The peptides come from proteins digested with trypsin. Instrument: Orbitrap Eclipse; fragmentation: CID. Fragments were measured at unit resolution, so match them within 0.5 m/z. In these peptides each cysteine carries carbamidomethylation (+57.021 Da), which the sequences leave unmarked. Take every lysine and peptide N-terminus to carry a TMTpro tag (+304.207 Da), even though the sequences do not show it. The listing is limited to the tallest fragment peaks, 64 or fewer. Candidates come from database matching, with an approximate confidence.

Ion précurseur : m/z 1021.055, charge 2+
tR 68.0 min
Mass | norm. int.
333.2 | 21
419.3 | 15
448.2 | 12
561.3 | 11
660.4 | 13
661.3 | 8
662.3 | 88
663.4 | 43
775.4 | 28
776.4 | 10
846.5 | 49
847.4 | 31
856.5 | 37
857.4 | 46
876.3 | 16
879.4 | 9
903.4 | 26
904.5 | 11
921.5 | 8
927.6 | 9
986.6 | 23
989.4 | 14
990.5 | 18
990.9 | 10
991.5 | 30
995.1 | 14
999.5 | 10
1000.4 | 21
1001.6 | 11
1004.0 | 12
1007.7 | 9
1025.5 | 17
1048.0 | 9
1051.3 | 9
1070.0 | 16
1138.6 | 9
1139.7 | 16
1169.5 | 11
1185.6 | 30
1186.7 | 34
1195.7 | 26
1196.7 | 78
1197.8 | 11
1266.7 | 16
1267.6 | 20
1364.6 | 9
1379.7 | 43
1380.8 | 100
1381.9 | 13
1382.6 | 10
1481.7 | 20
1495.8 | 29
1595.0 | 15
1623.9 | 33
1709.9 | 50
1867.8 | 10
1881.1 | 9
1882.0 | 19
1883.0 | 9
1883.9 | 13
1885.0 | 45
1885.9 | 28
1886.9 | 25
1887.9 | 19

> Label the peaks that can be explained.
- y3, 333.2
- y4, 448.2
- y5, 561.3
- y6, 660.4
- y8, 856.5
- y9, 927.6
- y11, 1138.6
- y12, 1195.7
- y13, 1266.7
- y14, 1379.7
- b1, 419.3
- b4, 662.3
- b5, 775.4
- b6, 846.5
- b7, 903.4
- b10, 1185.6
- b8-H2O, 999.5
- b8-NH3, 1000.4
- b12-NH3, 1364.6
- b4 M+1, 663.4
- b5 M+1, 776.4
- b6 M+1, 847.4
- b7 M+1, 904.5

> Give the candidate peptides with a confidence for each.
NGADLAGNPAPVVLDTGR
Match probability: 99%
Close rivals: none in contention

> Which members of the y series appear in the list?
y3, y4, y5, y6, y8, y9, y11, y12, y13 and y14.

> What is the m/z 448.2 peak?
That's y4 at m/z 448.2, in other words the last 4 residues (DTGR), charge 1+.

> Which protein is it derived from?
exo-alpha-sialidase (KY5_2262c, A0A291Q664), residues 72 to 89.